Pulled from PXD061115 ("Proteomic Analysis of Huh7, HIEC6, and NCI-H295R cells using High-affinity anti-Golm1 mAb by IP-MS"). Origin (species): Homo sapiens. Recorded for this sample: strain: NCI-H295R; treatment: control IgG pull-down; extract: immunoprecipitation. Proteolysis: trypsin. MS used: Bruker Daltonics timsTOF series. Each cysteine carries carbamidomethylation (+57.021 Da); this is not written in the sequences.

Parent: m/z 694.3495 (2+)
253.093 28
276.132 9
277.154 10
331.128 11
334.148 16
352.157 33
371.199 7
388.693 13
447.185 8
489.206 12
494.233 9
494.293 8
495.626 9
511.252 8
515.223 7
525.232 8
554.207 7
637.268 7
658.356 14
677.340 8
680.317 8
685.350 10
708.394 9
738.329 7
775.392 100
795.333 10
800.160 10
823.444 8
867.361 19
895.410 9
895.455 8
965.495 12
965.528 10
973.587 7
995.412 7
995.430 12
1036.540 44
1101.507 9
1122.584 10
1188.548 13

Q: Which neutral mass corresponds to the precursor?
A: The value is 1386.684 Da, the product of (m/z − 1.00728) and 2.

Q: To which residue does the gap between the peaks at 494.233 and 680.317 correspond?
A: It works out to 186.084, which fits tryptophan (W) (residue mass 186.079).

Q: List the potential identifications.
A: DHVAAWDVIFSK - firm, 99%

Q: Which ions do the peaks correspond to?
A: y4 (494.293) | y6 (708.394) | y8 (965.495) | y9 (1036.540) | b2 (253.093) | b3 (352.157) | b5 (494.233) | b6 (680.317) | b7 (795.333) | b3-H2O (334.148) | parent-H2O++ (685.350)